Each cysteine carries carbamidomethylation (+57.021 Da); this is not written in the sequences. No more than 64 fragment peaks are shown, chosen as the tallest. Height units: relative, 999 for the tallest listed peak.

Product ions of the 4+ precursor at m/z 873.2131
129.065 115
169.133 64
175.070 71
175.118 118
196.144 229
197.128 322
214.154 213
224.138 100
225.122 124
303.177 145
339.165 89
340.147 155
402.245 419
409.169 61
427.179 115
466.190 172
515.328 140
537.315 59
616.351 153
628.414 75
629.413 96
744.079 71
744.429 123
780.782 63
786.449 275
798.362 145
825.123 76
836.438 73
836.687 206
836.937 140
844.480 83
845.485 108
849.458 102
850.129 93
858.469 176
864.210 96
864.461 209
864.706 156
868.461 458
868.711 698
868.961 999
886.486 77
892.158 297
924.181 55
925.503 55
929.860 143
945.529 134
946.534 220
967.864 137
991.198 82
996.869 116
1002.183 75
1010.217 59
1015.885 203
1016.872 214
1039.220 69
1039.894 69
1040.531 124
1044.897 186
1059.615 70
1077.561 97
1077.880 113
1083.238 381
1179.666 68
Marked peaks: y5 at 616.351; y19^3 at 786.449; y21^3 +TD at 858.469; y22^3 +T at 892.158; y23^3 +L at 929.860; y24^3 +N at 967.864; y25^3 +S at 996.869; y26^3 +G at 1015.885; y27^3 +S at 1044.897; y28^3 +D at 1083.238; b2-H2O at 224.138; b2-NH3 at 225.122; b3-H2O at 339.165; b3-NH3 at 340.147; b4-NH3 at 427.179; b8-NH3 at 798.362; a2 at 214.154; precursor-H2O^4 at 868.461; precursor-NH3^4 at 868.711; precursor-NH3^4+i at 868.961
Top hit: QIDSGSNLTTDLIVQRIITNRLEYEARNQK as its M+1 isotope [85%]
PTMs: none
Chemical formula: C148H250N46O51
Calculated monoisotopic mass: 3487.8383 Da
Matched intensity: 49%
Backbone bonds with an ion: 10 of 29
Organism: Homo sapiens
Observed mass: 3488.823 Da (M+1 peak)

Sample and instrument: Material from Homo sapiens was analysed. For digestion, trypsin was used. Fragmentation: HCD.